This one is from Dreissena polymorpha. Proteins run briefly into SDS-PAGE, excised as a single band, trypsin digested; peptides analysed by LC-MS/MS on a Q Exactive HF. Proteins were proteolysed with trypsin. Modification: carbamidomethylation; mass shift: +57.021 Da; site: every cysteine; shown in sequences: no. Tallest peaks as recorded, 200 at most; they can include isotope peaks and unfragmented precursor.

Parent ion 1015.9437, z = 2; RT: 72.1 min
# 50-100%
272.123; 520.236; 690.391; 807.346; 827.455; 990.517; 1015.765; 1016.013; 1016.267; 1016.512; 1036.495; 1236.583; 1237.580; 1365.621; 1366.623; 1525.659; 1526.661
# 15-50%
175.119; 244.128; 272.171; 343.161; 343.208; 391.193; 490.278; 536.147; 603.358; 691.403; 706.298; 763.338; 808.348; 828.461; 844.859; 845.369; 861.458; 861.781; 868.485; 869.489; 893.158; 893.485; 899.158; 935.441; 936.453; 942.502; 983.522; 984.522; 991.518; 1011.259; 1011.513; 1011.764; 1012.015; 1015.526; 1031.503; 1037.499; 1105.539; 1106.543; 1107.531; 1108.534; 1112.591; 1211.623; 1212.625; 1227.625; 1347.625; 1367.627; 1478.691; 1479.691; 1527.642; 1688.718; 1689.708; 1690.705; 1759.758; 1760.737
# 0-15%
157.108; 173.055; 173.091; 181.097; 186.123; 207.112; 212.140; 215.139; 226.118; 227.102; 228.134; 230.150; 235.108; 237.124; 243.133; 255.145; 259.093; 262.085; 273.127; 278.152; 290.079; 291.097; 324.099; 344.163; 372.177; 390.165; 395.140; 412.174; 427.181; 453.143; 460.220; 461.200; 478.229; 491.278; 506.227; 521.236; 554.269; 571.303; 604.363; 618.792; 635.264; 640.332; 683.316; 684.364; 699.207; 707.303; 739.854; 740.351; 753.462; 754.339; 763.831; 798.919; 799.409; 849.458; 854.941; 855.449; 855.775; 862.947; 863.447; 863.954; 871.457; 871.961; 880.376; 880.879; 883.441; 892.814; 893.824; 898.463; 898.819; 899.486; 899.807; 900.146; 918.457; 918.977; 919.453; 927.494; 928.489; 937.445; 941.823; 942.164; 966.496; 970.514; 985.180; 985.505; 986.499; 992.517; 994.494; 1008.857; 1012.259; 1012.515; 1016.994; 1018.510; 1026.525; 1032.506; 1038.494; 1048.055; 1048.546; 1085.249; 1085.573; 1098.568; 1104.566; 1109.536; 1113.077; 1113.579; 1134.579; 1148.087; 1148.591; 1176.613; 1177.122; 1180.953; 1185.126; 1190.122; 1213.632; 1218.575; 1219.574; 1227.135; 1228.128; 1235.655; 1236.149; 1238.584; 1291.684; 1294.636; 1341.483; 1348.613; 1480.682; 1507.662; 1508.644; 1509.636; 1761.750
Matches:
1. DGVAYCEMDYHSLFAPR, probability 99%
Formula: C89H127N23O28S2
Theoretical neutral mass: 2029.8662 Da
Bonds covered: 15 of 16
From protein: LIM zinc-binding domain-containing protein (DPMN_008445, A0A9D4MW54)
Location: 452-468
Species: Dreissena polymorpha
Measured neutral mass: 2029.873 Da
Order taken from the database: D1-G2
Fragment matches: 157.108 y1-18; 173.055 b2; 175.119 y1; 207.112 internal-AY-28; 228.134 internal-GVA; 235.108 internal-AY; 244.128 a3; 255.145 y2-17; 262.085 internal-CE-28; 272.123 b3; 272.171 y2; 273.127 b3 M+1; 290.079 internal-CE; 324.099 internal-YC; 343.161 b4; 343.208 y3; 344.163 b4 M+1; 395.140 internal-AYC; 453.143 internal-YCE; 478.229 a5; 490.278 y4; 491.278 y4 M+1; 506.227 b5; 536.147 internal-CEMD; 603.358 y5; 604.363 y5 M+1; 618.792 y10^2+; 683.316 y11^2+; 690.391 y6; 763.338 y12^2+; 827.455 y7; 828.461 y7 M+1; 844.859 y13^2+; 880.376 y14^2+; 880.879 y14^2+ M+1; 990.517 y8; 991.518 y8 M+1; 992.517 y8 M+2; 1105.539 y9; 1106.543 y9 M+1; 1218.575 y10-18; 1219.574 y10-18 M+1; 1236.583 y10; 1237.580 y10 M+1; 1238.584 y10 M+2; 1341.483 b11; 1347.625 y11-18; 1365.621 y11; 1366.623 y11 M+1; 1367.627 y11 M+2; 1507.662 y12-18; 1508.644 y12-17; 1509.636 y12-17 M+1; 1525.659 y12; 1526.661 y12 M+1; 1688.718 y13; 1689.708 y13 M+1; 1690.705 y13 M+2; 1759.758 y14